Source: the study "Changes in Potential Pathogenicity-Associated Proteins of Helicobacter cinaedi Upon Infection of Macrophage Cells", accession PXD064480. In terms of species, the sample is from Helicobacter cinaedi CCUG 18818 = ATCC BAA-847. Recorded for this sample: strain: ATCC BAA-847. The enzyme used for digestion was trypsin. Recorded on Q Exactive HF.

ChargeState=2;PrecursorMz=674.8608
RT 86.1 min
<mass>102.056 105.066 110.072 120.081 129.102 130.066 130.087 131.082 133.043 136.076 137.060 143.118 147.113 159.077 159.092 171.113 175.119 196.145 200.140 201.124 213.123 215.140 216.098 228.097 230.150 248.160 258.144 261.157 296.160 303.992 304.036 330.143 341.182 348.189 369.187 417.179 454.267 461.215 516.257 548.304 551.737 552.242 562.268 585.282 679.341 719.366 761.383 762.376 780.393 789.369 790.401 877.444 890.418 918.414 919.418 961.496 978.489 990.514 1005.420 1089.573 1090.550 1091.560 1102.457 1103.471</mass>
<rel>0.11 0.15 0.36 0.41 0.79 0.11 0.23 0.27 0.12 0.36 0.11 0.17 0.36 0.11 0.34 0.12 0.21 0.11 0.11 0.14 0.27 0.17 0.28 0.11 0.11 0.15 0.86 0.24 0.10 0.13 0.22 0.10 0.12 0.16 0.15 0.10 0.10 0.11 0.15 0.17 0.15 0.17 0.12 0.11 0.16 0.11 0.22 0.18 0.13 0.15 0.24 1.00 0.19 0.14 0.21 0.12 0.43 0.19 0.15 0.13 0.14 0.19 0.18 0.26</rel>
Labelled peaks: y1 (147.113), y2 (261.157), y3 (348.189), y5 (548.304), y6 (679.341), y7 (780.393), y8 (877.444), y9 (978.489), b3 (258.144), y1-H2O (129.102), y1-NH3 (130.087), y7-H2O (762.376), b5-H2O (454.267), a3 (230.150), int(PTMS) (417.179)
Rank 1: SGLLTPTMSLSNK
Match confidence: 0.99
Calculated monoisotopic mass: 1347.7068 Da | Precursor mass error: +0.2 ppm | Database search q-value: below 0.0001 | Precursor neutral mass: 1347.707 Da | Residues the ladder does not order: S1-L3, S9-L10